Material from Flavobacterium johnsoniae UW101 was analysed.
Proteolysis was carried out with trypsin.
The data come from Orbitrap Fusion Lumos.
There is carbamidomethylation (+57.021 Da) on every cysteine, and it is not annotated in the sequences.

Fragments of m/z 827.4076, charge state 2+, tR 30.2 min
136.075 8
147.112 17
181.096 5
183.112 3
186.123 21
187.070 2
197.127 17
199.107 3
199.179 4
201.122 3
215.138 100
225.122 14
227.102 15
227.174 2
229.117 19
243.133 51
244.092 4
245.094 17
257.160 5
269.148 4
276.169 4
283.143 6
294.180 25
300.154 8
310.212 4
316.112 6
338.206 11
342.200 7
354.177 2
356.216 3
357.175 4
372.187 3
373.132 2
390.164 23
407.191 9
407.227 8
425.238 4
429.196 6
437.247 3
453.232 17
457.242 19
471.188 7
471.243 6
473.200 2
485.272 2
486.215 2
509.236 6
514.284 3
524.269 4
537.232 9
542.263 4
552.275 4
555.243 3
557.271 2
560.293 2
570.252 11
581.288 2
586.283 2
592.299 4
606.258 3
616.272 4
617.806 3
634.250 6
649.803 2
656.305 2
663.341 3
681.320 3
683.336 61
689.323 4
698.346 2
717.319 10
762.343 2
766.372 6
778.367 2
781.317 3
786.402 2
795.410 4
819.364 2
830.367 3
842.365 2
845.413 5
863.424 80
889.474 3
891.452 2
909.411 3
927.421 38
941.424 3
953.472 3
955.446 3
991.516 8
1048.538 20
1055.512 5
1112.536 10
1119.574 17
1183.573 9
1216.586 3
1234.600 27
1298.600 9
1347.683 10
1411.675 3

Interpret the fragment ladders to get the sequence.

Neutral precursor mass: 1652.801 Da, from m/z 827.4076 at charge 2+.

y series, read from the C-terminus, starting from water plus a proton (19.018):
y1 147.112: +128.094 = K
y2 294.180: +147.068 = F
y3 457.242: +163.062 = Y
y4 586.283: +129.041 = E
y5 683.336: +97.053 = P
y6 830.367: +147.031 = M(+15.99)
y7 927.421: +97.054 = P
y8 1055.512: +128.091 = K
y9 1112.536: +57.024 = G
y10 1183.573: +71.037 = A
y11 1298.600: +115.027 = D
y12 1411.675: +113.075 = L/I
Interval from the last y ion to the full peptide (MH+): 242.13 = perhaps E + L/I, or K + N (order unknown)

b ions read from the N-terminal end; the starting point is a proton (1.007):
b2 243.133: +242.126 = perhaps E + L/I, or K + N (order unknown)
b3 356.216: +113.083 = L/I
b4 471.243: +115.027 = D

These singly charged ions give only part of the sequence: <gap 242.126>LDAGKPM[Oxidation]PEYFK. I and L are not distinguished.

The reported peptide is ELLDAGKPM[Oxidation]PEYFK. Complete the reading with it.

242.126 = EL (calculated 242.127)
Total: 1652.812 Da calculated, 1652.801 Da from the precursor.

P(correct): 0.99
What each peak is: 136.075 [immonium Y], 147.112 [y1+], 186.123 [internal-GK], 187.070 [internal-DA], 199.107 [internal-PE-CO], 199.179 [internal-LL-CO], 201.122 [internal-LD-CO], 215.138 [a2+], 225.122 [b2-H2O+], 227.102 [internal-PE], 227.174 [internal-LL], 229.117 [internal-LD], 243.133 [b2+], 244.092 [internal-DAG], 245.094 [internal-PM[Oxidation]], 257.160 [internal-AGK], 276.169 [y2-H2O+], 294.180 [y2+], 300.154 [internal-LDA], 338.206 [b3-H2O+], 342.200 [internal-LLD], 356.216 [b3+], 357.175 [internal-LDAG], 372.187 [internal-DAGK], 390.164 [internal-PEY], 453.232 [b4-H2O+], 457.242 [y3+], 471.188 [internal-PM[Oxidation]PE], 471.243 [b4+], 524.269 [b5-H2O+], 537.232 [internal-PEYF], 581.288 [b6-H2O+], 586.283 [y4+], 617.806 [y11-CH4SO++], 634.250 [internal-PM[Oxidation]PEY], 649.803 [y11++], 683.336 [y5+], 766.372 [y6-CH4SO+], 781.317 [internal-PM[Oxidation]PEYF], 795.410 [p-CH4SO++], 830.367 [y6+], 863.424 [y7-CH4SO+], 909.411 [y7-H2O+], 927.421 [y7+], 953.472 [b9-H2O+], 991.516 [y8-CH4SO+], 1048.538 [y9-CH4SO+], 1055.512 [y8+], 1112.536 [y9+], 1119.574 [y10-CH4SO+], 1183.573 [y10+], 1234.600 [y11-CH4SO+], 1298.600 [y11+], 1347.683 [y12-CH4SO+], 1411.675 [y12+]